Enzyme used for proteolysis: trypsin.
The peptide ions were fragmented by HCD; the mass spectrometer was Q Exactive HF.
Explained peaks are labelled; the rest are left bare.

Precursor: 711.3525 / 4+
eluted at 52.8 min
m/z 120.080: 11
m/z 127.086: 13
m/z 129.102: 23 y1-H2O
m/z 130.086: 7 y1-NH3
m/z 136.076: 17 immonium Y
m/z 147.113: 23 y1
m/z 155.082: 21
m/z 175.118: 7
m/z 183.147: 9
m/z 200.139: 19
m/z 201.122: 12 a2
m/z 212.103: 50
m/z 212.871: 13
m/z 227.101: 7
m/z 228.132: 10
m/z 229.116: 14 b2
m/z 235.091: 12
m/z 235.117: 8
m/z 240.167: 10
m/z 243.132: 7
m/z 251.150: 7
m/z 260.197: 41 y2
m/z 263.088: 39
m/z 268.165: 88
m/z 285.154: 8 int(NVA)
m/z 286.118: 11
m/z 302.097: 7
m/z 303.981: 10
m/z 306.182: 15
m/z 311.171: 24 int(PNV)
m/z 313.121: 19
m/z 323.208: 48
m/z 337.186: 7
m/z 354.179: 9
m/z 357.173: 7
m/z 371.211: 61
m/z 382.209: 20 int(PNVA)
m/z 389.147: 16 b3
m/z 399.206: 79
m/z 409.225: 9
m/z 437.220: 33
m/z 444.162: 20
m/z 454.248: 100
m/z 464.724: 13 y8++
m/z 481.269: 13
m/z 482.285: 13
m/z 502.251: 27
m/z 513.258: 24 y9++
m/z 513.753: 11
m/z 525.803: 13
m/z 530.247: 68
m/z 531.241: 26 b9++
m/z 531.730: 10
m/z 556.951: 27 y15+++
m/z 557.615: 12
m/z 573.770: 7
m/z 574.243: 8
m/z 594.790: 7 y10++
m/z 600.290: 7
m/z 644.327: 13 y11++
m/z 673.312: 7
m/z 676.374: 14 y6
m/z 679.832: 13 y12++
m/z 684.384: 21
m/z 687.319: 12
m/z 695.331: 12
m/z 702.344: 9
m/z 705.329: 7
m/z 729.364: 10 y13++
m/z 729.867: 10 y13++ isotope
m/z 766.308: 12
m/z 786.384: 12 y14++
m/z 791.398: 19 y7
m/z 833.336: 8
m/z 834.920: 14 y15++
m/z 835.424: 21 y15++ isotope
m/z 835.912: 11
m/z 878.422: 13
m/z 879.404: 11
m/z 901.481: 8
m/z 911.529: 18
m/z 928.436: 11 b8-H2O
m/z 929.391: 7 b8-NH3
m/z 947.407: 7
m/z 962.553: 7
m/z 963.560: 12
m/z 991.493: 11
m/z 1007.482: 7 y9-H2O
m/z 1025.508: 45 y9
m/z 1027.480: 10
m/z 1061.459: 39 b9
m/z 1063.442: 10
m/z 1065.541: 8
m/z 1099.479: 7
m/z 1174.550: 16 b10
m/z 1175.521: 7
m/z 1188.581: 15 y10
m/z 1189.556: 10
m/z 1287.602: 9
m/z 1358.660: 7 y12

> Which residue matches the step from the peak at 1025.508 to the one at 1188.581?
Delta = 163.073; match: tyrosine (Y) (residue mass 163.063).

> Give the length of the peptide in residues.
Length: 25 residues.

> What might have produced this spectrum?
IDC(+57.02)VSKNEDIPNVAVYPHN(+0.98)GMIDLK
Reliability: 98%
Runners-up: n/a

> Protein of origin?
Sodium/potassium-transporting ATPase subunit beta-3 (ATP1B3, P54709), residues 189 to 213.

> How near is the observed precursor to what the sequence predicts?
With a calculated m/z of 711.3492, the error comes to +4.6 ppm.